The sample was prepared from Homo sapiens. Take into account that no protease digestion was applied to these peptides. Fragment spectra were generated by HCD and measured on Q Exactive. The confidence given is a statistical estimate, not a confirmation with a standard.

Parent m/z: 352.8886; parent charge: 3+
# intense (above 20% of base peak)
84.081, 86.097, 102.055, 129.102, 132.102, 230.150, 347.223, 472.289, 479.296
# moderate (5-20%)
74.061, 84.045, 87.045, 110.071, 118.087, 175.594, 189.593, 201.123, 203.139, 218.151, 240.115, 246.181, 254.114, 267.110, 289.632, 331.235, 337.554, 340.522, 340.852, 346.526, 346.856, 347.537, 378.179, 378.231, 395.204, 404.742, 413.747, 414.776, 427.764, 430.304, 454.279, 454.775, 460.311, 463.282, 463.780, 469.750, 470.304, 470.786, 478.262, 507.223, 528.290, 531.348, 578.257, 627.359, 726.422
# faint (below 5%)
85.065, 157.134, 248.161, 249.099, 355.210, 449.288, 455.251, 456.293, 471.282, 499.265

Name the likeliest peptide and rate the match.
1. VERNKVKAL - confident, 99%

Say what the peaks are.
ion	m/z
immonium E-18	84.045
immonium K-17	84.081
immonium L/I	86.097
immonium E	102.055
y1	132.102
a2	201.123
y2	203.139
y3	331.235
y7^2+	414.776
b7^2+	427.764
y4	430.304
b8-18^2+	454.279
b8-17^2+	454.775
b8^2+	463.282
b8^2+ isotope	463.780
y8-17^2+	470.786
y8^2+	479.296
b4	499.265
internal ERNK	528.290
b5	627.359
b6	726.422